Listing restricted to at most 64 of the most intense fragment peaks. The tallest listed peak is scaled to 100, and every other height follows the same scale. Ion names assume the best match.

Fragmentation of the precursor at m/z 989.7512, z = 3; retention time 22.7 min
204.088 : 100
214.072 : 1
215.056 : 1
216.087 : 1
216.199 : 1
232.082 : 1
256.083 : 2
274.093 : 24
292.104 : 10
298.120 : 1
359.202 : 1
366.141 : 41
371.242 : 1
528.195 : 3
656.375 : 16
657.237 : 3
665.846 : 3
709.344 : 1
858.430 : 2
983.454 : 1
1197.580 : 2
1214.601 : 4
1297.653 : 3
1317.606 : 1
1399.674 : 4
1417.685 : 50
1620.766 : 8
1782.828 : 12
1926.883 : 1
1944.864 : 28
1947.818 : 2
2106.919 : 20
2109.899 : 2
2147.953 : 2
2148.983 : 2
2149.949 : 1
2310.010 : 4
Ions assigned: y3+ +PVR (371.24) | y6+ +PTS (656.38) | y8+ +SD (858.43) | oxonium HexNAc (204.09) | oxonium NeuAc-H2O (274.09) | oxonium NeuAc (292.10) | oxonium HexHexNAc (366.14) | oxonium Hex2HexNAc (528.20) | oxonium HexHexNAcNeuAc (657.24) | Y1++ (709.34) | Y0+ (1214.60) | Y1+ (1417.69) | Y2+ (1620.77) | Y3+ (1782.83) | Y4+ (1944.86) | Y5+ (2106.92)
Match: EN[Glycan:HexNAc4Hex4NeuAc1]ISDPTSPVR with an M+1 precursor
Chance of being right: 90%
PTMs: an N-glycan of composition HexNAc4Hex4NeuAc1 on N2
Explained intensity: 89%
Measured neutral mass: 2966.232 Da (M+1 peak)
Residues the ladder does not order: E1-I3, S4-D5, P6-S8, P9-R11

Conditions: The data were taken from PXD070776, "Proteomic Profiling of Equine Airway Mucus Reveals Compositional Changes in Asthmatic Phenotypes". Source organism: Equus caballus. The sample: material: airway mucus from bronchoalveolar lavage fluid; extract: Alcian Blue precipitated mucus pellet, FASP tryptic digest. Proteins were subjected to digestion with trypsin. The measurements used Q Exactive HF as the mass spectrometer and HCD for fragmentation.